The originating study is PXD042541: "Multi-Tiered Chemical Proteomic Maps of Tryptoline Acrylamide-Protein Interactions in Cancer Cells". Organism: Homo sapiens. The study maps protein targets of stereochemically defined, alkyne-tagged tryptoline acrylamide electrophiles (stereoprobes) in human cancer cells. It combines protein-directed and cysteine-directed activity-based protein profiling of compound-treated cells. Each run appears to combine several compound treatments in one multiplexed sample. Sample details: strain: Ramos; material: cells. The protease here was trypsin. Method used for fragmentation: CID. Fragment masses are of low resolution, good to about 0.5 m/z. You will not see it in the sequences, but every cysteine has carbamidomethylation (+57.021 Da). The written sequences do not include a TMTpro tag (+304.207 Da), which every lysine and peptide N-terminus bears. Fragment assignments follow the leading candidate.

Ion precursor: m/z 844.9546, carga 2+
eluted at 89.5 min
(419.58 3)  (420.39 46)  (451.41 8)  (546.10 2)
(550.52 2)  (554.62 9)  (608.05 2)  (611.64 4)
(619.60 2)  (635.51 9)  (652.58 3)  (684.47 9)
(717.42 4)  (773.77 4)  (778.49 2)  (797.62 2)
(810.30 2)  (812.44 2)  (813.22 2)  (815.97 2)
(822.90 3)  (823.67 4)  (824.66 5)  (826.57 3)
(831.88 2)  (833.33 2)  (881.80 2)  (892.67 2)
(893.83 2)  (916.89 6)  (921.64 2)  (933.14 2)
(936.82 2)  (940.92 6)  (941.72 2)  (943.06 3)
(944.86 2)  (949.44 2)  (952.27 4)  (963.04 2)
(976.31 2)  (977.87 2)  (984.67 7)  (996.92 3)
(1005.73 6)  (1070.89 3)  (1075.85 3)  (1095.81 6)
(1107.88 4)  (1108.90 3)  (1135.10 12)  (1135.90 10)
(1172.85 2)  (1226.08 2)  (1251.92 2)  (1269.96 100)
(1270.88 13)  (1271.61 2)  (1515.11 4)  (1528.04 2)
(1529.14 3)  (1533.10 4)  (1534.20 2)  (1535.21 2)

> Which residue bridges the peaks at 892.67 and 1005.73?
Here the gap is 113.06, a match for leucine or isoleucine (L/I) with its residue mass of 113.08.

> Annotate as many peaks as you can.
y6 at 684.47, y7 at 797.62, y8 at 944.86, y9 at 1075.85, y11 at 1269.96, y11++ at 635.51, b1 at 420.39, b5 at 892.67, b6 at 1005.73, b11 at 1515.11, a4 at 717.42, y11 iso1 at 1270.88

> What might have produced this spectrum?
DPPMFIPTPVDR
Assignment confidence: 0.95
Lower-ranked matches: none found

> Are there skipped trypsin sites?
No missed sites.